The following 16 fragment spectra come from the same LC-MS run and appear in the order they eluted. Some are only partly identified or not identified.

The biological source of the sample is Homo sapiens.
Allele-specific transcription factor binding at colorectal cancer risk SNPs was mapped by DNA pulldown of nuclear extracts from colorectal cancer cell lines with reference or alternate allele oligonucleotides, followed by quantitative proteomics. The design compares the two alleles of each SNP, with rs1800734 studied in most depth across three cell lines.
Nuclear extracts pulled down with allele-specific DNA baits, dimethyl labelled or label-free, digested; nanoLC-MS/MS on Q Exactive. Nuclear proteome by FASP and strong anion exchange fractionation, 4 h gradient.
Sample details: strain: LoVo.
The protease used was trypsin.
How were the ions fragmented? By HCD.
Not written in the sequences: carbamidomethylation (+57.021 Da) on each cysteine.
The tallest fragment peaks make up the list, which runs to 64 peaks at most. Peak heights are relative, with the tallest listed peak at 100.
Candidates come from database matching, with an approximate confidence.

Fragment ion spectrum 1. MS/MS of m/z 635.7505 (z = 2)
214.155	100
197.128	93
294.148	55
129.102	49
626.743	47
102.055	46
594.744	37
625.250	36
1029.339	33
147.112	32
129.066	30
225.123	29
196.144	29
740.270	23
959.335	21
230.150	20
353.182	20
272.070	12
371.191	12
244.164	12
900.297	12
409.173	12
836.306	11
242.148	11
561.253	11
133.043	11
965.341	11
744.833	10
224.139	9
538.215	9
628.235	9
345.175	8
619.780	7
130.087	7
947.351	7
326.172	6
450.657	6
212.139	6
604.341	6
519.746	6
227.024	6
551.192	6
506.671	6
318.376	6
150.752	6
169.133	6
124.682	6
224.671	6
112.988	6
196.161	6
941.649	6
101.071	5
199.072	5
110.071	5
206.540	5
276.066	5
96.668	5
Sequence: QIECDSEDM(+15.99)K, very high, 99%
Interpreted peaks: a1 101.071; Imm-E 102.055; y1-H2O 129.102; y1-NH3 130.087; Imm-C(cam) 133.043; y1 147.112; a2 214.155; b2-H2O 224.139; b2-NH3 225.123; y2-CH4SO 230.150; b2 242.148; y2 294.148; y3-CH4SO 345.175; b3-H2O 353.182; b3 371.191; y3 409.173; y7^2+ 450.657; y8-NH3^2+ 506.671; y4 538.215; y5 625.250; parent-H2O^2+ 626.743; b5-H2O 628.235; y6 740.270; y7-CH4SO 836.306; y7 900.297; b8-H2O 959.335; y8-CH4SO 965.341; y8 1029.339

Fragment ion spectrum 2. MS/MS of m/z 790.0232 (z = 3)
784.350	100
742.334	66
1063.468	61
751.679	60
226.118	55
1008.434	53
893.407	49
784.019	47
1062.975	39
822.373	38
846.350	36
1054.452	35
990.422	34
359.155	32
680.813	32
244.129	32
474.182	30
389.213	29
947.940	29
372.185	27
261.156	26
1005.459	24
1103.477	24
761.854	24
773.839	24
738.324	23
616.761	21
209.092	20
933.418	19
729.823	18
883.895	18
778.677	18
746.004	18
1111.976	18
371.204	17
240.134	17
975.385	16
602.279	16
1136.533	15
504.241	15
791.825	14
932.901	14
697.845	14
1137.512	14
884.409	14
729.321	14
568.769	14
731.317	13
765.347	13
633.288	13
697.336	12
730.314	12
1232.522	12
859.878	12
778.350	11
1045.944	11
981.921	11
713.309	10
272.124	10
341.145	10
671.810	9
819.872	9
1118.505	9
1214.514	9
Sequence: DKDDKEDEKEKDAGNFDQNK, very high, 99%
Interpreted peaks: b2-H2O 226.118; b2 244.129; y2 261.156; b3-H2O 341.145; b3 359.155; y3-H2O 371.204; y3-NH3 372.185; y3 389.213; b4 474.182; y4 504.241; y10^2+ 568.769; b5 602.279; b10^2+ 616.761; y11^2+ 633.288; b11-H2O^2+ 671.810; b11^2+ 680.813; y12^2+ 697.336; b6-H2O 713.309; b12-H2O^2+ 729.321; b12-H2O^2+ M+1 729.823; b6 731.317; b12^2+ 738.324; y19^3+ 751.679; y13^2+ 761.854; y6 765.347; b13^2+ 773.839; parent-H2O^3+ 784.019; parent-NH3^3+ 784.350; y7 822.373; b7 846.350; y15^2+ 883.895; y8 893.407; b16^2+ 932.901; y16^2+ 947.940; b8 975.385; b17-NH3^2+ 981.921; b17^2+ 990.422; y17^2+ 1005.459; y9 1008.434; b18-NH3^2+ 1045.944; b18^2+ 1054.452; y18^2+ 1062.975; y18^2+ M+1 1063.468; b9 1103.477; y10-H2O 1118.505; y10 1136.533; b10-H2O 1214.514; b10 1232.522

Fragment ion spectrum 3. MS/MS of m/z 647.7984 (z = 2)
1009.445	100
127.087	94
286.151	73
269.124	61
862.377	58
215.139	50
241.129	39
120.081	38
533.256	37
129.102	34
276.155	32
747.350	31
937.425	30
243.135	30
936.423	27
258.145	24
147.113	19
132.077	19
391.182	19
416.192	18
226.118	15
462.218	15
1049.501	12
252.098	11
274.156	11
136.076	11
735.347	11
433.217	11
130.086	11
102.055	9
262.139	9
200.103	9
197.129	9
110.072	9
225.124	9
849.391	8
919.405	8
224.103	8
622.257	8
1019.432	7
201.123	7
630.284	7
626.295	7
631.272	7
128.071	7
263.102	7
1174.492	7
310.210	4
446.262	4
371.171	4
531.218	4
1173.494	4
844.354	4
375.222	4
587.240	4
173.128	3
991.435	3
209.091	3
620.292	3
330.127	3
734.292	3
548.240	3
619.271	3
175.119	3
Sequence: (+43.01)-NKFDVDAADEK, very high, 99%
Interpreted peaks: Imm-E 102.055; Imm-F 120.081; y1-H2O 129.102; y1-NH3 130.086; y1 147.113; y2-H2O 258.145; internal FD 263.102; b2-NH3 269.124; y2 276.155; b2 286.151; internal DVD 330.127; y3 391.182; b3-NH3 416.192; b3 433.217; y4 462.218; b4-NH3 531.218; y5 533.256; b4 548.240; b5-NH3 630.284; y7 747.350; y8 862.377; y9-H2O 991.435; y9 1009.445; b9 1019.432

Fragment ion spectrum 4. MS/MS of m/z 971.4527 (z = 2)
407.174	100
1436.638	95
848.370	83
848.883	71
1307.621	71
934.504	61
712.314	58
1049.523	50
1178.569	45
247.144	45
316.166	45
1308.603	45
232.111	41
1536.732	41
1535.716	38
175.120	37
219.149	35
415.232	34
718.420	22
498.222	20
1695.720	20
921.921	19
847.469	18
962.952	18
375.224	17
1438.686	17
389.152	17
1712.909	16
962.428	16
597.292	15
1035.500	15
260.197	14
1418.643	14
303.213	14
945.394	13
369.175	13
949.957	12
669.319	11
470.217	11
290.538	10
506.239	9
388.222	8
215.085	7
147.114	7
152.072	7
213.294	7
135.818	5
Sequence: VFCVEEEDSESSLQKR, very high, 99%
Interpreted peaks: y1 175.120; a2 219.149; b2 247.144; y2 303.213; internal CVE 389.152; b3 407.174; b4 506.239; y6 718.420; y7 847.469; y14^2+ 848.370; y15^2+ 921.921; y8 934.504; parent-H2O^2+ 962.428; parent-NH3^2+ 962.952; y9 1049.523; y10 1178.569; y11 1307.621; y12-H2O 1418.643; y12 1436.638; y13 1535.716; y13 M+1 1536.732; y14 1695.720

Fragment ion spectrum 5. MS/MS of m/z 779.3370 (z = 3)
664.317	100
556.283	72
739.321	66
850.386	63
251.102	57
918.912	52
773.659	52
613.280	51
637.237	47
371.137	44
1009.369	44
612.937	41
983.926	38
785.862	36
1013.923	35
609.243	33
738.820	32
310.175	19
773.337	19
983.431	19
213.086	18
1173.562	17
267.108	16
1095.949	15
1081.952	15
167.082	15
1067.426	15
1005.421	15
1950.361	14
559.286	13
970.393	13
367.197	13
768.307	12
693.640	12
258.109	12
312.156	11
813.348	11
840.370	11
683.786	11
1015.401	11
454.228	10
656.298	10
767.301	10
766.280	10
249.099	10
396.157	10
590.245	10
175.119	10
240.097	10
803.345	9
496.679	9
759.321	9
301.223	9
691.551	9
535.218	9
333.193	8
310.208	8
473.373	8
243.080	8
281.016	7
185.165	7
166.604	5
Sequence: (-17.03)-QMQEHEQDSELREQMSGYK, very high, 99%
Interpreted peaks: internal QE-H2O 240.097; b2 243.080; internal EH-H2O 249.099; internal QE 258.109; internal EH 267.108; y2 310.175; y3 367.197; b3 371.137; y4 454.228; b8-NH3^2+ 496.679; y9^2+ 556.283; a5 609.243; b5 637.237; y11^2+ 664.317; b12-H2O^2+ 738.820; b6 766.280; parent-H2O^3+ 773.337; parent-NH3^3+ 773.659; y13^2+ 785.862; y14^2+ 850.386; y15^2+ 918.912; y16^2+ 983.431; y16^2+ M+1 983.926; b8 1009.369; b17^2+ 1013.923

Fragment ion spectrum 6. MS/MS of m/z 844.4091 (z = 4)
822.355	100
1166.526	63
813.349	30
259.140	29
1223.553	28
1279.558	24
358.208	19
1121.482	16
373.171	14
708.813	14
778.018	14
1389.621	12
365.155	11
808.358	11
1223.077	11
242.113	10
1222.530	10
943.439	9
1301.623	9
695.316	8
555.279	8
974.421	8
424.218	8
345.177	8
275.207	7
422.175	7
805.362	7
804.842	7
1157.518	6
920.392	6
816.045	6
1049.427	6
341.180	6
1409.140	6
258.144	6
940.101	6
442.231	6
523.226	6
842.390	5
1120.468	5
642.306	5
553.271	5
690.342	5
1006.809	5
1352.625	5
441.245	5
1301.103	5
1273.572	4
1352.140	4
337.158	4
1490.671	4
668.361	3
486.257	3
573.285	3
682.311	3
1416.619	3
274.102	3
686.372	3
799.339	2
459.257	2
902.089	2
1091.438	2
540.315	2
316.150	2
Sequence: (+43.01)-SKVTVDTGVIPASEEKAETPTAAEDDNEGDKK, high, 90%
Interpreted peaks: b2-NH3 242.113; internal TGV 258.144; b2 259.140; internal DTG 274.102; y2 275.207; internal TVD 316.150; y6-NH3^2+ 337.158; b3-NH3 341.180; b3 358.208; internal VDTG 373.171; b4-H2O 441.245; b4-NH3 442.231; b4 459.257; b5-H2O 540.315; internal PASEEK 642.306; y6 690.342; y13^2+ 695.316; y22^3+ 778.018; y7 805.362; y8 920.392; y9 1049.427; y10 1120.468; y22-H2O^2+ 1157.518; y22^2+ 1166.526; y23^2+ 1223.077; y25^2+ 1301.103; y13 1389.621; y27^2+ 1409.140; y14 1490.671

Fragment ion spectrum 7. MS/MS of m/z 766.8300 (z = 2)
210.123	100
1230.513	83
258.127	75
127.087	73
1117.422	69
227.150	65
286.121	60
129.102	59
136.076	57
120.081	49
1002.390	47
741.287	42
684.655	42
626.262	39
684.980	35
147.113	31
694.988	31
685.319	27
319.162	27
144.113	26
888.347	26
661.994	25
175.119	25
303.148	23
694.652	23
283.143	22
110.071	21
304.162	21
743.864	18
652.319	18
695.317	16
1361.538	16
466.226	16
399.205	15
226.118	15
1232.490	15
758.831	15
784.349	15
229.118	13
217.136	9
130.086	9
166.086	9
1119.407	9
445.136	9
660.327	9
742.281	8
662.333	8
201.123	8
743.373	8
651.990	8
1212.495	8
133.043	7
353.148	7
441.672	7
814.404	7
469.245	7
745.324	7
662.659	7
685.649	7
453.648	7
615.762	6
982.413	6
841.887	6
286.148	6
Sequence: (+43.01)-KMLDNFDCFGDK, very high, 99%
Interpreted peaks: Imm-F 120.081; y1-H2O 129.102; y1-NH3 130.086; Imm-C(cam) 133.043; a1 144.113; y1 147.113; b2-NH3 286.121; b2 303.148; y3 319.162; b3-NH3 399.205; y4 466.226; y10^2+ 615.762; y5 626.262; y6 741.287; y7 888.347; y8 1002.390; y9 1117.422; y10-H2O 1212.495; y10 1230.513; y11 1361.538

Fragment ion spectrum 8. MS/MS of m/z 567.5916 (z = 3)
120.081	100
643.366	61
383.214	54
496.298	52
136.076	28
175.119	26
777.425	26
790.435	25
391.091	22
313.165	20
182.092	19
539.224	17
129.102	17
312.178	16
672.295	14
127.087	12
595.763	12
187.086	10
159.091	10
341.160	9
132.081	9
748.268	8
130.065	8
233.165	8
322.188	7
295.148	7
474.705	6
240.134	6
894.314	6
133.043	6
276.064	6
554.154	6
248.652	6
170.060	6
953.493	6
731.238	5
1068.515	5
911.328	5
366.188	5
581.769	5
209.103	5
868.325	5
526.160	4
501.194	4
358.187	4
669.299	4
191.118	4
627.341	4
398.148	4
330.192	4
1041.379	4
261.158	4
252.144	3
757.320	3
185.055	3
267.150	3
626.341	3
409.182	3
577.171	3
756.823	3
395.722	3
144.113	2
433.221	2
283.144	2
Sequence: (+43.01)-KWCDDYFFIAHR, very high, 99%
Interpreted peaks: Imm-F 120.081; Imm-C(cam) 133.043; Imm-Y 136.076; a1 144.113; Imm-W 159.091; y1 175.119; internal AH 209.103; internal FI-CO 233.165; y4^2+ 248.652; internal FI 261.158; internal CD 276.064; y2-NH3 295.148; y2 312.178; y5^2+ 322.188; a2 330.192; b2-NH3 341.160; b2 358.187; y3-NH3 366.188; y3 383.214; internal CDD 391.091; y6^2+ 395.722; y4 496.298; b3-NH3 501.194; internal CDDY 554.154; internal WCDD 577.171; y5-NH3 626.341; y5 643.366; y10^2+ 672.295; b5-NH3 731.238; b5 748.268; y11-NH3^2+ 756.823; y11-NH3^2+ M+1 757.320; y6 790.435; b6-NH3 894.314; b6 911.328; y7 953.493; b7-NH3 1041.379; y8 1068.515

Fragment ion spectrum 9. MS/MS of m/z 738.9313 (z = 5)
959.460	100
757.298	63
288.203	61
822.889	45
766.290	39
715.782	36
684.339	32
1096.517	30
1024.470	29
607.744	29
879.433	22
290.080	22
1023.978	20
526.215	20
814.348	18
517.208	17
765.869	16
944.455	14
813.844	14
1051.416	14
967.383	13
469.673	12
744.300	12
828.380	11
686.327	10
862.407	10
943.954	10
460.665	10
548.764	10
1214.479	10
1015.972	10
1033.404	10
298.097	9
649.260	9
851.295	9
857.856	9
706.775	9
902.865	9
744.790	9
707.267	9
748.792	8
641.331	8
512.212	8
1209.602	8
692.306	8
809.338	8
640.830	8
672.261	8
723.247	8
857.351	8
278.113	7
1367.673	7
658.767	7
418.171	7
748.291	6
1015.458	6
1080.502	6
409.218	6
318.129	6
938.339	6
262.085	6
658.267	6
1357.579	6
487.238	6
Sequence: CHCHQQSLYTDTICEINYSAIHPGLCEDLR, very high, 99%
Interpreted peaks: internal CE-CO 262.085; internal NY 278.113; y2 288.203; internal CE 290.080; b2 298.097; internal TDT 318.129; internal SAIH 409.218; b7-H2O^2+ 460.665; b7^2+ 469.673; b8-H2O^2+ 517.208; b8^2+ 526.215; y9^2+ 548.764; b9^2+ 607.744; y11^2+ 640.830; y11^2+ M+1 641.331; b10-H2O^2+ 649.260; b10^2+ 658.267; b10^2+ M+1 658.767; internal PGLCED 672.261; y12^2+ 684.339; y5 692.306; b11-H2O^2+ 706.775; b11-NH3^2+ 707.267; b11^2+ 715.782; b5 723.247; b12-H2O^2+ 757.298; y13^2+ 765.869; b13-H2O^2+ 813.844; b13-H2O^2+ M+1 814.348; y14^2+ 822.889; b6 851.295; y7 862.407; y15^2+ 879.433; b14^2+ 902.865; b7 938.339; y16^2+ 943.954; y16^2+ M+1 944.455; y8 959.460; b15^2+ 967.383; y17-NH3^2+ 1015.458; y17^2+ 1023.978; b8-H2O 1033.404; b8 1051.416; y18^2+ 1080.502; y9 1096.517; y10 1209.602; b9 1214.479; b22-H2O^2+ 1357.579; y12 1367.673

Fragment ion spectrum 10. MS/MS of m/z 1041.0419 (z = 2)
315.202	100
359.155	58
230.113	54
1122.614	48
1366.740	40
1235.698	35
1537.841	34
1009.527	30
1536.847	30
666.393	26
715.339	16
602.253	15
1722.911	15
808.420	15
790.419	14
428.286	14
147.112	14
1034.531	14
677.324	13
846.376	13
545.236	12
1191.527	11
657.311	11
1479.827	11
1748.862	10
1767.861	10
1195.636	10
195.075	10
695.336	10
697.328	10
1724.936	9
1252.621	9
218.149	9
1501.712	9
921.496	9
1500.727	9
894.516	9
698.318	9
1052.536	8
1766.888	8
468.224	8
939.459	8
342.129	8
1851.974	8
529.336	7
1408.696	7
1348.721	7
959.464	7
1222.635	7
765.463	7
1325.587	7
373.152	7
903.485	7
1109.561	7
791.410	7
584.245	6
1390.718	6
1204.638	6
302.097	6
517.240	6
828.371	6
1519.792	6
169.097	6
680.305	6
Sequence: TQEWGLMILDEVHTIPAK, very high, 99%
Interpreted peaks: y1 147.112; internal PA 169.097; y2 218.149; b2 230.113; y3 315.202; b3-NH3 342.129; b3 359.155; internal EWG 373.152; y4 428.286; a4 517.240; y5 529.336; b4 545.236; b5-H2O 584.245; b5 602.253; y6 666.393; b6-H2O 697.328; b6-NH3 698.318; b6 715.339; y7 765.463; b7-H2O 828.371; b7 846.376; y8 894.516; b8 959.464; y9 1009.527; y10 1122.614; y11 1235.698; y12-H2O 1348.721; y12 1366.740; y13 1479.827; y14 1536.847; y14 M+1 1537.841; y15 1722.911; b15-H2O 1748.862; b15 1766.888; y16 1851.974

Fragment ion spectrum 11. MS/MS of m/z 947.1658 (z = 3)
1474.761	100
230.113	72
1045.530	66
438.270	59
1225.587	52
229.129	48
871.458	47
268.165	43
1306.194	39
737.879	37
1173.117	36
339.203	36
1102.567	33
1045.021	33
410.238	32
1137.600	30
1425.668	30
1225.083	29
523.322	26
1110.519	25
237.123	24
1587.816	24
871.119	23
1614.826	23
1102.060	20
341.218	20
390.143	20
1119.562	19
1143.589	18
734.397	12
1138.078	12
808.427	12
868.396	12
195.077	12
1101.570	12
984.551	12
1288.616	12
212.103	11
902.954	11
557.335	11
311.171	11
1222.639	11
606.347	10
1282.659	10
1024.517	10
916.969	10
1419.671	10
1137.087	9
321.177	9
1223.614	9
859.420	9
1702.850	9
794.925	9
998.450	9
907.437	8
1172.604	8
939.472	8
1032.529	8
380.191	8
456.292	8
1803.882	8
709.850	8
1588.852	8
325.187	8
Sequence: (+43.01)-GKPAVAALGDLTDLPTYEHIQTALSSK, very high, 98%
Interpreted peaks: b2-NH3 212.103; b2 229.129; internal PAV 268.165; b7-NH3^2+ 311.171; y3 321.177; internal PAVA 339.203; b4-NH3 380.191; internal PAVAA 410.238; internal PAVAAL 523.322; y6 606.347; y7 734.397; y13^2+ 737.879; y25^3+ 871.119; y25^3+ M+1 871.458; y9 984.551; y19^2+ 1045.021; y19^2+ M+1 1045.530; y20^2+ 1101.570; y21^2+ 1137.087; y22^2+ 1172.604; y25^2+ 1306.194; y13 1474.761; y14 1587.816; y15 1702.850; y16 1803.882

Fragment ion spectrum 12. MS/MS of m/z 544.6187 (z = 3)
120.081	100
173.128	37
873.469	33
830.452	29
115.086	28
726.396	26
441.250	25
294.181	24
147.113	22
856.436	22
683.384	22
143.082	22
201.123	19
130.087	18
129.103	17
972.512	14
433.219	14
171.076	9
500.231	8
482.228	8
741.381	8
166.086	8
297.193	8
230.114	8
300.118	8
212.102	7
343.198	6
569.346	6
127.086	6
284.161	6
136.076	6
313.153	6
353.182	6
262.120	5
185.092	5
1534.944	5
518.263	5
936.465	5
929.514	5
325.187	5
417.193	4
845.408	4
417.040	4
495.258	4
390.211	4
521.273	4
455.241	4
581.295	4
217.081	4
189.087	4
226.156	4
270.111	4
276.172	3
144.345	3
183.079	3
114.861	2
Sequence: AASITSEVFNK(+43.01)FFK, high, 85% / (+43.01)-AASITSEVFNKFFK, very low, 10%
Interpreted peaks (first sequence): a2 115.086; Imm-F 120.081; y1-H2O 129.103; y1-NH3 130.087; b2 143.082; y1 147.113; internal TS-H2O 171.076; internal SI-CO 173.128; internal TS 189.087; internal SI 201.123; b3-H2O 212.102; internal SE 217.081; b3 230.114; internal FN 262.120; y2-H2O 276.172; y2 294.181; b4-H2O 325.187; b4 343.198; internal FNK(+43.01) 433.219; y3 441.250; y5 726.396; b8-H2O 741.381; y6-NH3 856.436; y6 873.469

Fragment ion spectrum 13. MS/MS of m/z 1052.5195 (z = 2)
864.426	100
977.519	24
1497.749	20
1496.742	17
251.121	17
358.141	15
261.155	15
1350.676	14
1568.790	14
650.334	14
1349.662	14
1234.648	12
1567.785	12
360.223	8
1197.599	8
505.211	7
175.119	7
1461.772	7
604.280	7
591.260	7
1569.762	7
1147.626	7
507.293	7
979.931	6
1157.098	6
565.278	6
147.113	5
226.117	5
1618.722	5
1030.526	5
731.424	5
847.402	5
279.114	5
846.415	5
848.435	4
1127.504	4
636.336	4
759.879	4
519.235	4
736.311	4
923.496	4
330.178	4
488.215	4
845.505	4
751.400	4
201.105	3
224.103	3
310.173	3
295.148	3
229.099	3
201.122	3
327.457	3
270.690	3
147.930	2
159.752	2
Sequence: (+43.01)-MFSKAFDSGIIPMEFVNK, very high, 98%
Interpreted peaks: y1 147.113; internal PM-CO 201.105; internal PM 229.099; y2 261.155; internal PME 358.141; y3 360.223; internal PMEF 505.211; y4 507.293; b4-H2O 519.235; b5-NH3 591.260; internal PMEFV 604.280; y5 636.336; y7-H2O 846.415; y7-NH3 847.402; y15^2+ 848.435; y7 864.426; y8 977.519; b10 1127.504; y10 1147.626; y11 1234.648; y12 1349.662; y12 M+1 1350.676; y13 1496.742; y13 M+1 1497.749; y14 1567.785; y14 M+1 1568.790

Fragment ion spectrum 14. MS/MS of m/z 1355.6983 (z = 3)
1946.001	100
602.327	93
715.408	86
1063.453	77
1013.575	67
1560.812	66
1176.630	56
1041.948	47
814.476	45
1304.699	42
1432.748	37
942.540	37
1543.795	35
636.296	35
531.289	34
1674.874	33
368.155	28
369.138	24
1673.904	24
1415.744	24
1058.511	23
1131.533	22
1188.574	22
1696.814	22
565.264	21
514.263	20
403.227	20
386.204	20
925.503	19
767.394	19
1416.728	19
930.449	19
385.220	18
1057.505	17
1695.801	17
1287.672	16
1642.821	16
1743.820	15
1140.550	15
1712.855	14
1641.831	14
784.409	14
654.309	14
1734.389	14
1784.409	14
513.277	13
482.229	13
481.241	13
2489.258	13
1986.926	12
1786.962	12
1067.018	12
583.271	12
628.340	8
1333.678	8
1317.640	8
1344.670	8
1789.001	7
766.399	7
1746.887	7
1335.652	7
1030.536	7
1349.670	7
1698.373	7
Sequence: QQELTALYQMQHLQYQQFLIQQQYAQVLAQQQK, high, 90%
Interpreted peaks: b3-H2O 368.155; b3-NH3 369.138; y3-H2O 385.220; y3-NH3 386.204; y3 403.227; b4-H2O 481.241; b4-NH3 482.229; y4-H2O 513.277; y4-NH3 514.263; y4 531.289; b5-NH3 583.271; y5 602.327; b6-NH3 654.309; y6 715.408; b7-H2O 766.399; b7-NH3 767.394; b7 784.409; y7 814.476; y8-NH3 925.503; b8-NH3 930.449; y8 942.540; y9 1013.575; b17-H2O^2+ 1057.505; b9-NH3 1058.511; b18-NH3^2+ 1131.533; y10 1176.630; b10-H2O 1188.574; y11-NH3 1287.672; y11 1304.699; b11-NH3 1317.640; parent-H2O^3+ 1349.670; y12-NH3 1415.744; y12 1432.748; y13-NH3 1543.795; y13 1560.812; y14 1673.904; b14-NH3 1695.801; b14-NH3 M+1 1696.814; b14 1712.855; y15 1786.962; b16-NH3 1986.926

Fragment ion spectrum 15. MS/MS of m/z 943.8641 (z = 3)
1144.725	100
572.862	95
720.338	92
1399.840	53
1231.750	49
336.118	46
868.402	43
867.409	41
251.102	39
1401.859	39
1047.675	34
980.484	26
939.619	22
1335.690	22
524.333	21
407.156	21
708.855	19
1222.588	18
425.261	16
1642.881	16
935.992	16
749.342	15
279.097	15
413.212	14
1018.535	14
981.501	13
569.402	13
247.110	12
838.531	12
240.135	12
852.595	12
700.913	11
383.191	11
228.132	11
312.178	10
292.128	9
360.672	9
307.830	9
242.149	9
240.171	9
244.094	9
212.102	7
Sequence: DYGALK(+43.01)DIVINANPASPPLSLLVLHR, moderate, 80% / (+43.01)-DYGALKDIVINANPASPPLSLLVLHR, very low, 10%
Interpreted peaks (first sequence): internal NP 212.102; internal IN 228.132; internal GAL 242.149; a2 251.102; b2 279.097; internal YGA 292.128; y2 312.178; b3 336.118; b4 407.156; internal INAN 413.212; y3 425.261; y4 524.333; y10^2+ 572.862; b9 1018.535; y9 1047.675; y10 1144.725; y11 1231.750; y13 1399.840

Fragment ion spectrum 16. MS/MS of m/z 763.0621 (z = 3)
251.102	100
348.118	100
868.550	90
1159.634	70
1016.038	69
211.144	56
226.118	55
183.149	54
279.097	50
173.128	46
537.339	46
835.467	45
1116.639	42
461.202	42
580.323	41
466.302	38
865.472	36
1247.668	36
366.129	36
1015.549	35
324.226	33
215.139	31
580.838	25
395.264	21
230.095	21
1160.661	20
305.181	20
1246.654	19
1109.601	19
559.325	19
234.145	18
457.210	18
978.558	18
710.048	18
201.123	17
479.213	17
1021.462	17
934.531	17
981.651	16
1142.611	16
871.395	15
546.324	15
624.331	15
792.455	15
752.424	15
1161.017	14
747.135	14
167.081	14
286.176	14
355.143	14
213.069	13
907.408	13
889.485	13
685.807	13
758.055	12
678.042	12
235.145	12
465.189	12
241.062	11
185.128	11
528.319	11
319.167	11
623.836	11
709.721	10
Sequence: CPPLMDITLHMLNGYLLASK, high, 90%
Interpreted peaks: y4-NH3^2+ 201.123; a2 230.095; y2 234.145; y3 305.181; b3 355.143; y11^2+ 623.836; y8 865.472; y9 978.558; y18^2+ 1015.549; y10 1109.601; y11 1246.654